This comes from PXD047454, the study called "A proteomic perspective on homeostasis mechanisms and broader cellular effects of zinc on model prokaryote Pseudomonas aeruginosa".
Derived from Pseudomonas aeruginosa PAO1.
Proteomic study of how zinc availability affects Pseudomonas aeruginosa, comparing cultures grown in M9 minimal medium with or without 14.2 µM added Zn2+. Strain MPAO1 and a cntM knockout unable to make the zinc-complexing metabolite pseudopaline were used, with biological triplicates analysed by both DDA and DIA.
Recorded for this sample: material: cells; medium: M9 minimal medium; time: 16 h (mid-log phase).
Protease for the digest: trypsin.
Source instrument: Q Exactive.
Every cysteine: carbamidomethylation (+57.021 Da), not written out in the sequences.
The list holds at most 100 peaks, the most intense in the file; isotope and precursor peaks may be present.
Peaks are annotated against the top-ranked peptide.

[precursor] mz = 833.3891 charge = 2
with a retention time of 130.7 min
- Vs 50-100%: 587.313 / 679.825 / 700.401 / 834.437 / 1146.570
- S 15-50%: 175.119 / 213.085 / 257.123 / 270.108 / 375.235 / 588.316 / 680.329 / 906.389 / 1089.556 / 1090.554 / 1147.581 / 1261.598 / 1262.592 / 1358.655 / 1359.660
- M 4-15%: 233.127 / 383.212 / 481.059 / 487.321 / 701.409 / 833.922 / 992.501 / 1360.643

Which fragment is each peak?
175.119 (y1 +R), 375.235 (y3 +SL), 587.313 (y5 +PD), 700.401 (y6 +L), 992.501 (y8 +YE), 1089.556 (y9 +P), 1146.570 (y10 +G), 1261.598 (y11 +D), 1358.655 (y12 +P), 679.825 (y12 2+), 213.085 (internal PD), 270.108 (internal PDG), 588.316 (y5 isotope), 680.329 (y12 2+ isotope), 701.409 (y6 isotope), 1090.554 (y9 isotope), 1147.581 (y10 isotope), 1262.592 (y11 isotope), 1359.660 (y12 isotope)

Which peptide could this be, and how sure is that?
* SGYPDGPYELPDSLR | 99%

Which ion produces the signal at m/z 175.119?
m/z: 175.119 | Ion: y1 | Description: the last residue (R), charge 1+